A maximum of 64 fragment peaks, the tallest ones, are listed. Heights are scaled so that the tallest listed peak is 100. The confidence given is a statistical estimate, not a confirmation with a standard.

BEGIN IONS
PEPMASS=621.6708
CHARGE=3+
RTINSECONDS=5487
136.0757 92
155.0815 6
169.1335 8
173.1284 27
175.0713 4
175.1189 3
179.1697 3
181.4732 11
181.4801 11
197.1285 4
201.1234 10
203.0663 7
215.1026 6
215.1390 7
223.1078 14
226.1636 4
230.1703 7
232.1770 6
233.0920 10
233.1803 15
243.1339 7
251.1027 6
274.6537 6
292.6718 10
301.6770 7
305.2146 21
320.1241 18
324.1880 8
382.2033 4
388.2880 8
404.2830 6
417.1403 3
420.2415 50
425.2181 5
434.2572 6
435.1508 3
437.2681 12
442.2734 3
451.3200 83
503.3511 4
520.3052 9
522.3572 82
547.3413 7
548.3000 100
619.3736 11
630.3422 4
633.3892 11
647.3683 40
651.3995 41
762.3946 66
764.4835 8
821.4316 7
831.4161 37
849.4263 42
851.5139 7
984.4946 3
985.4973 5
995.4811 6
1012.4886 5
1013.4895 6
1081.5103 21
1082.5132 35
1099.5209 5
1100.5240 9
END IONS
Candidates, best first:
* (tmtpro)-DQVDSYSLEAK(tmtpro)	confident, 99%
Calculated mass: 1861.9919 Da
Precursor mass error: -0.7 ppm
Intensity explained: 78%
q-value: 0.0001
Order taken from the database: none
Annotated peaks:
mz,ion
136.0757,Imm-Y
173.1284,int(SL-28)
175.0713,int(DS-28)
201.1234,int(SL)
203.0663,int(DS)
215.1026,int(VD)
215.1390,int(LE-28)
223.1078,int(SY-28)
226.1636,y1^2
233.0920,int(SY-18)
243.1339,int(LE)
251.1027,int(SY)
305.2146,tag ion
420.2415,b1
451.3200,y1
520.3052,a2
522.3572,y2
548.3000,b2
619.3736,a3
630.3422,b3-17
633.3892,y3-18
647.3683,b3
651.3995,y3
762.3946,b4
764.4835,y4
821.4316,a5
831.4161,b5-18
849.4263,b5
851.5139,y5
984.4946,a6
1012.4886,b6
1081.5103,b7-18
1099.5209,b7

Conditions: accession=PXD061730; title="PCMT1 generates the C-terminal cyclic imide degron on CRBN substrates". Species in the dataset: Homo sapiens and Mus musculus. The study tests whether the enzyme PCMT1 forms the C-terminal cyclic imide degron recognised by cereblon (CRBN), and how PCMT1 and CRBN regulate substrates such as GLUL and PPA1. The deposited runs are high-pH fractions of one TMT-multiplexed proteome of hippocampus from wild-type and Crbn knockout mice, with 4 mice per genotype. The sample: run type: fraction series; material: hippocampus; tmt channels: wild type and Crbn knockout mice (4 each); fraction: 14. The peptides result from digestion with trypsin. Instrument and fragmentation method: Orbitrap Eclipse, HCD.